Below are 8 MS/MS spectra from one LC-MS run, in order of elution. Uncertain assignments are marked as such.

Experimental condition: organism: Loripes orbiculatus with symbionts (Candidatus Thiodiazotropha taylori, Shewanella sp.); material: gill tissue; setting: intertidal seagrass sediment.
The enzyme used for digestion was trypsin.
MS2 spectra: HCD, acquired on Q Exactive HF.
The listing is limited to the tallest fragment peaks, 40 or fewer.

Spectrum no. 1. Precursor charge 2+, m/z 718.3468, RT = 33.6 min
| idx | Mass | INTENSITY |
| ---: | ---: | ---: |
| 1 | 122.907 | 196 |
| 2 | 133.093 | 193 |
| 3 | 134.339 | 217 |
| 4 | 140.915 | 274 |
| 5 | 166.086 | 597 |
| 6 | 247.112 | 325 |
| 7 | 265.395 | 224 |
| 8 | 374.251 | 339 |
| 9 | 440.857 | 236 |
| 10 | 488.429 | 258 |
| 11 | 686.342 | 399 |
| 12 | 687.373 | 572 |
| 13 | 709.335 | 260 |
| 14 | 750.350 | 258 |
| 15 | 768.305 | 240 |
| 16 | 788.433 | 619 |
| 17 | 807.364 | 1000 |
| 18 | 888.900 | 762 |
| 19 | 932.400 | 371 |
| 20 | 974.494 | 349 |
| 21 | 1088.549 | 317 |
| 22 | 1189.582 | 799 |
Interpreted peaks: 374.251 -> y3 +AKR, 687.373 -> y6 +PTD, 788.433 -> y7 +T, 974.494 -> y9 +AD, 1088.549 -> y10 +N, 1189.582 -> y11 +T, 247.112 -> b2 +VM[Oxidation], 709.335 -> precursor-H2O^2
Peptide call: VM[Oxidation]TNADTPTDAKR
Probability correct: 0.99
Formula: C57H98N18O23S
Calculated mass: 1434.6773 Da
Bonds covered: 6 of 12
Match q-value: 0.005
Order taken from the database: V1-M2, A5-D6, P8-D10, A11-R13

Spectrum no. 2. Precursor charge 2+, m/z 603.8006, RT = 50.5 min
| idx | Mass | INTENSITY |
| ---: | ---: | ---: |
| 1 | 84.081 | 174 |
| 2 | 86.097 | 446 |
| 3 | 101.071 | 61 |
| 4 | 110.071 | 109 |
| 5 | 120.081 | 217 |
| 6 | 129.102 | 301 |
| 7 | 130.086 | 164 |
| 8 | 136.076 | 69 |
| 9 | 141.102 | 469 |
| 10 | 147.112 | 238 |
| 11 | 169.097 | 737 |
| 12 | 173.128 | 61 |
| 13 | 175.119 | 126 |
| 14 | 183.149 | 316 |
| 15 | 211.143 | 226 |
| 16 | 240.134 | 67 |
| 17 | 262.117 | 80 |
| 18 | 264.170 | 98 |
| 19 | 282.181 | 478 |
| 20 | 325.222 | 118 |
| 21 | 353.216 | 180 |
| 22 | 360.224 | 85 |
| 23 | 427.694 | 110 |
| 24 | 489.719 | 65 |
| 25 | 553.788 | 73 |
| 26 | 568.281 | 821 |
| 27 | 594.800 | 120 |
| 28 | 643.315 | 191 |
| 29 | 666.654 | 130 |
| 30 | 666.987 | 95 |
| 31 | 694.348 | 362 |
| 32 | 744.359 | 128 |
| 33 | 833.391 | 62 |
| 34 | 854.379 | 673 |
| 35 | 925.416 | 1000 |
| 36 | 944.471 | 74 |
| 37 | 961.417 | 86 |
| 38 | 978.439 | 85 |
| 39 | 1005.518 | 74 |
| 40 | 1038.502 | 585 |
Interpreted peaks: 147.112 -> y1 +K, 360.224 -> y3 +NV, 694.348 -> y6 +GNY, 854.379 -> y7 +C[Carbamidomethyl], 427.694 -> y7^2, 925.416 -> y8 +A, 1038.502 -> y9 +L, 568.281 -> y10^2 +P, 169.097 -> b2 +AP, 282.181 -> b3 +L, 353.216 -> b4 +A, 961.417 -> b9, 129.102 -> y1-H2O, 130.086 -> y1-NH3, 264.170 -> b3-H2O, 141.102 -> a2, 325.222 -> a4, 594.800 -> precursor-H2O^2, 183.149 -> internal-PL-CO, 211.143 -> internal-PL, 84.081 -> K-NH3 immonium, 86.097 -> L/I immonium, 136.076 -> Y immonium
Peptide call: APLAC[Carbamidomethyl]GNYNVK
Probability correct: 0.99
Formula: C52H83N15O16S
Calculated mass: 1205.5863 Da
Bonds covered: 8 of 10
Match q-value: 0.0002
Order taken from the database: G6-Y8

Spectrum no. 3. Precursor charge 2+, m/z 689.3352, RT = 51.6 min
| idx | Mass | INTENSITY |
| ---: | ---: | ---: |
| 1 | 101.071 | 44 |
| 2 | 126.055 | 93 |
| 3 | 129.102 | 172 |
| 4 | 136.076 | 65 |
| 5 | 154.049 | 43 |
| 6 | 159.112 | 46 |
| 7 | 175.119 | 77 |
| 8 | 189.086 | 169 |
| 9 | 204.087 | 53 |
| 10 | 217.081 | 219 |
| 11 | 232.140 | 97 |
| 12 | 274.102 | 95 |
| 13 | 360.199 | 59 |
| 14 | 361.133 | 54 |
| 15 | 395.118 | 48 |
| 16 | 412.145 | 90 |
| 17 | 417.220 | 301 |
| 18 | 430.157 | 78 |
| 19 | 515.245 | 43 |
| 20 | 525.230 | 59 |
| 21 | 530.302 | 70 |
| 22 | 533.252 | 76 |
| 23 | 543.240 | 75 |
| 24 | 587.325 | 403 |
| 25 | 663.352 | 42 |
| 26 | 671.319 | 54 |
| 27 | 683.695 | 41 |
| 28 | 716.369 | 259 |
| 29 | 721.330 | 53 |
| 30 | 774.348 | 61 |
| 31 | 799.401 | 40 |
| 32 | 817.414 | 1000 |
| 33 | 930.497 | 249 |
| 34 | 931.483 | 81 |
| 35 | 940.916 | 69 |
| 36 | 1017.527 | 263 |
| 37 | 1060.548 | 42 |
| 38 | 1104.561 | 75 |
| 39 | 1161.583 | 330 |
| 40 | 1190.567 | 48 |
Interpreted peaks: none made
Peptide call: unknown

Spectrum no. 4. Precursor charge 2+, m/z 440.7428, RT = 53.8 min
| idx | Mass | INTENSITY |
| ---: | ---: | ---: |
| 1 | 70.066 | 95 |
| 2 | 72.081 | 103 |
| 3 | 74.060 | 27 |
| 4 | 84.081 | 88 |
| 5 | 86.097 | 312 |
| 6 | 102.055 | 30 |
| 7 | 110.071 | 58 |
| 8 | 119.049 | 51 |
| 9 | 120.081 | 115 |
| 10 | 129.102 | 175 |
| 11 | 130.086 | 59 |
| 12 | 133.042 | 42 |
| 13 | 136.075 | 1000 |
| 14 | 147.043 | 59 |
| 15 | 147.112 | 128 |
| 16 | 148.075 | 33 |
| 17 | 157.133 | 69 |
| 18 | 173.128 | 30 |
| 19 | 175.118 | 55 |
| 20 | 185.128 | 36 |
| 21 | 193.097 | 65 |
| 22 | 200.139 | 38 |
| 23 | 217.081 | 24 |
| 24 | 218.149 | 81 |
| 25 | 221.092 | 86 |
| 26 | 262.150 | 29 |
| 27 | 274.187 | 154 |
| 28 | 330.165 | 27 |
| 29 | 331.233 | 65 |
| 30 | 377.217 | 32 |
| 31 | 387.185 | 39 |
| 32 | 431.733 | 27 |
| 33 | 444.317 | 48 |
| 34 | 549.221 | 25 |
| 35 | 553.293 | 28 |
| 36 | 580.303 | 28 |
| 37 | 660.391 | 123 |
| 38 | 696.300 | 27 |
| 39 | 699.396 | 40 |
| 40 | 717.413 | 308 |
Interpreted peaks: 147.112 -> y1 +K, 218.149 -> y2 +A, 331.233 -> y3 +L, 444.317 -> y4 +L, 660.391 -> y6 +SE, 717.413 -> y7 +G, 221.092 -> b2 +YG, 129.102 -> y1-H2O, 130.086 -> y1-NH3, 200.139 -> y2-H2O, 699.396 -> y7-H2O, 193.097 -> a2, 431.733 -> precursor-H2O^2, 157.133 -> internal-LA-CO, 185.128 -> internal-LA, 217.081 -> internal-SE, 330.165 -> internal-SEL, 387.185 -> internal-GSEL, 84.081 -> K-NH3 immonium, 86.097 -> L/I immonium, 102.055 -> E immonium, 136.075 -> Y immonium
Peptide call: YGSELLAK
Probability correct: 0.95
Formula: C40H65N9O13
Calculated mass: 879.4702 Da
Bonds covered: 6 of 7
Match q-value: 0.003
Order taken from the database: S3-E4

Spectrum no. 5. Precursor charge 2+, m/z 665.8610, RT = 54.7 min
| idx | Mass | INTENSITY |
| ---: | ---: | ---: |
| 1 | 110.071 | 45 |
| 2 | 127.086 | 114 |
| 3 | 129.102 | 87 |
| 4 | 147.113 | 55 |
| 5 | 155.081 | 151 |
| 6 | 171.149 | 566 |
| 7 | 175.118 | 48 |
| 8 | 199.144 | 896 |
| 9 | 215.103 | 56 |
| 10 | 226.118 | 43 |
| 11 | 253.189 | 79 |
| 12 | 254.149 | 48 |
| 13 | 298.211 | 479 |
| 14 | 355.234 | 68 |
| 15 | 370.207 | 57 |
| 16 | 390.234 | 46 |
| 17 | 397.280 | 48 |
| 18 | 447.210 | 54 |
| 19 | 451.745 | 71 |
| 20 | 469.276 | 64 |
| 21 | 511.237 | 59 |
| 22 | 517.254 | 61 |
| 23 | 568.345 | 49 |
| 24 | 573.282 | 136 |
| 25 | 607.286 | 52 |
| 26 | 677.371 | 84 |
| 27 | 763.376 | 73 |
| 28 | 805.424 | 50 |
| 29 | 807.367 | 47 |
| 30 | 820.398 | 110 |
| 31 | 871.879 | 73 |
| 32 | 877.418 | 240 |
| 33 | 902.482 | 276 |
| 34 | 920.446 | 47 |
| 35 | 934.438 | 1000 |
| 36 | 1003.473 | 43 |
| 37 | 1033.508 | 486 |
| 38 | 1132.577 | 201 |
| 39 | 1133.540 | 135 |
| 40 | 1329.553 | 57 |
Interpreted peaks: 147.113 -> y1 +K, 390.234 -> y4 +TAA, 607.286 -> y6 +GC[Carbamidomethyl], 763.376 -> y8 +VG, 820.398 -> y9 +G, 877.418 -> y10 +G, 934.438 -> y11 +G, 1033.508 -> y12 +V, 517.254 -> y12^2, 1132.577 -> y13 +V, 199.144 -> b2 +VV, 298.211 -> b3 +V, 397.280 -> b4 +V, 568.345 -> b7 +GGG, 129.102 -> y1-H2O, 171.149 -> a2, 355.234 -> internal-VVVG
Peptide call: VVVVGGGVGGC[Carbamidomethyl]TAAK
Probability correct: 0.99
Formula: C56H99N17O18S
Calculated mass: 1329.7075 Da
Bonds covered: 9 of 14
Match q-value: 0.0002
Order taken from the database: V8-G9, G10-C11, T12-A14

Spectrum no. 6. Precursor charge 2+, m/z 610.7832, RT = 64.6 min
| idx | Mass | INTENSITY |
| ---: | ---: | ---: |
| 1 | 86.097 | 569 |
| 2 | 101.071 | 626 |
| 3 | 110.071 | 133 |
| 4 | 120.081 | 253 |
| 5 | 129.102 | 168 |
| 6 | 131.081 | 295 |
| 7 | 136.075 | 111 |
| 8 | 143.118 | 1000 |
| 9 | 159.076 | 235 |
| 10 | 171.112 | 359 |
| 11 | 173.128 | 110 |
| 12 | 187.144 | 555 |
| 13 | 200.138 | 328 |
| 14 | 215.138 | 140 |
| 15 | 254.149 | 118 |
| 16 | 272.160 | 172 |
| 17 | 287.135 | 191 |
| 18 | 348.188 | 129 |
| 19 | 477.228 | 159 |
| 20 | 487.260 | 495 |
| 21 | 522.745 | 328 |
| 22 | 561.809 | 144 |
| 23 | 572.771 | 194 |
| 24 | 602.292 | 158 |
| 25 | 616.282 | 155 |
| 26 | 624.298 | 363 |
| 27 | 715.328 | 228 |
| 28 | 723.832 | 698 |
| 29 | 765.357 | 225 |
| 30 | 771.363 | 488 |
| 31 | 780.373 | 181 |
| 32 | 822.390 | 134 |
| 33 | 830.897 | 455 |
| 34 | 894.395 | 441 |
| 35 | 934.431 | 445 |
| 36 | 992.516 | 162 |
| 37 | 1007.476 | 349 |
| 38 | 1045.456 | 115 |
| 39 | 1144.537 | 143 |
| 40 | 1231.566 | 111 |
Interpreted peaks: 348.188 -> y3 +NSK, 477.228 -> y4 +E, 624.298 -> y5 +F, 771.363 -> y6 +F, 934.431 -> y7 +Y, 159.076 -> b2 +SA, 287.135 -> b3 +Q, 129.102 -> y1-H2O, 1045.456 -> y8-NH3, 522.745 -> y8-H2O^2, 131.081 -> a2, 101.071 -> Q immonium, 120.081 -> F immonium, 136.075 -> Y immonium
Peptide call: SAQYFFENSK
Probability correct: 0.99
Formula: C56H77N13O18
Calculated mass: 1219.5510 Da
Bonds covered: 6 of 9
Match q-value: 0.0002
Order taken from the database: S1-A2, N8-K10

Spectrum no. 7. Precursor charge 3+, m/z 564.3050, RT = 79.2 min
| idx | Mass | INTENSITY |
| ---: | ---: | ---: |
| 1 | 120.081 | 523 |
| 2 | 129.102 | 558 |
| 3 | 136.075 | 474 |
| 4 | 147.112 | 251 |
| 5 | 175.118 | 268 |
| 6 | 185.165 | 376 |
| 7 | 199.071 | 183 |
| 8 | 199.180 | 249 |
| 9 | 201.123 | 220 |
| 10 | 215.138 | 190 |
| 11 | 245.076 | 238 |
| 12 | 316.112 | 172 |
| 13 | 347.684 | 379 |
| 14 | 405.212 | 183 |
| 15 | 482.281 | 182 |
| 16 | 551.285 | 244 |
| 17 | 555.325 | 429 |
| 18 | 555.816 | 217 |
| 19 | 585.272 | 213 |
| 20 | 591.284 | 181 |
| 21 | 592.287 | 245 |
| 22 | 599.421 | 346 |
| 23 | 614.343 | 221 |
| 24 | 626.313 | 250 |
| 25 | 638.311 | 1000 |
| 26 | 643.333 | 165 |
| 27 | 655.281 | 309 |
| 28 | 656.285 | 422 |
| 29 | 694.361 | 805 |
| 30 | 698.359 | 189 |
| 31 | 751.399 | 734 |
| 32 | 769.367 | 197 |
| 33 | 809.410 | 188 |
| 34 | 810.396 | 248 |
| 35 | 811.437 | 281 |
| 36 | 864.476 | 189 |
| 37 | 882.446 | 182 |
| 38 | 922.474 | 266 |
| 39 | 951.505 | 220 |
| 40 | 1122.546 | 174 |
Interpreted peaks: 147.112 -> y1 +K, 551.285 -> y5, 638.311 -> y6 +S, 751.399 -> y7 +L, 864.476 -> y8 +I, 951.505 -> y9 +S, 643.333 -> b6, 129.102 -> y1-H2O, 201.123 -> y2-NH3, 199.071 -> b2-NH3, 626.313 -> b6-NH3, 809.410 -> b8-H2O, 810.396 -> b8-NH3, 405.212 -> b8-H2O^2, 120.081 -> F immonium
Peptide call: QSDKIAPSILSADFAK
Probability correct: 0.90
Formula: C75H123N19O25
Calculated mass: 1689.8938 Da
Bonds covered: 7 of 15
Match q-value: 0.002
Order taken from the database: Q1-A6, A12-A15

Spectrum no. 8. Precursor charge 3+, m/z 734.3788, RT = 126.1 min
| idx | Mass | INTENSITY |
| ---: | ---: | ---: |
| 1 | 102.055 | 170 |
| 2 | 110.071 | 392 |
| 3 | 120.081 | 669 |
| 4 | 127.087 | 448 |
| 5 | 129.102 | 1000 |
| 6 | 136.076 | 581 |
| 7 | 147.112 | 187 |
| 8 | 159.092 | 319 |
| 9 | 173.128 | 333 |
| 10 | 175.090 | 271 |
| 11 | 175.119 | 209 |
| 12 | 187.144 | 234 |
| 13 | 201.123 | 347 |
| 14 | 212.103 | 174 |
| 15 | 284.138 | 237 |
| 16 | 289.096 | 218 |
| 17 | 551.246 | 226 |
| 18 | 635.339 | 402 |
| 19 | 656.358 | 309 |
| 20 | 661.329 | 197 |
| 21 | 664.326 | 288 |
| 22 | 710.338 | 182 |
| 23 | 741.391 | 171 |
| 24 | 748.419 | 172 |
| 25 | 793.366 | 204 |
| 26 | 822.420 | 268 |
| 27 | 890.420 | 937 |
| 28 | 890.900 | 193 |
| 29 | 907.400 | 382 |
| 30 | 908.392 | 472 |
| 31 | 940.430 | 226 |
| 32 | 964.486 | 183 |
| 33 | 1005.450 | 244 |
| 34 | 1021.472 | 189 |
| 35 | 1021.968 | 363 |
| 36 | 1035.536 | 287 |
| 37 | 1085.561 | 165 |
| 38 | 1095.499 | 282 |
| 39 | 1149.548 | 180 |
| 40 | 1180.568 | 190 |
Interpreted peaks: 175.119 -> y1 +R, 551.246 -> y5, 664.326 -> y6 +L, 793.366 -> y7 +E, 890.420 -> y8 +P, 1005.450 -> y9 +D, 656.358 -> b12^2, 102.055 -> E immonium, 110.071 -> H immonium, 120.081 -> F immonium
Peptide call: KLGHGVTVFEKDPELGGMMR
Probability correct: 0.90
Formula: C96H157N27O28S2
Calculated mass: 2200.1133 Da
Bonds covered: 6 of 19
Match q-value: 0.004
Order taken from the database: K1-K11, G16-M19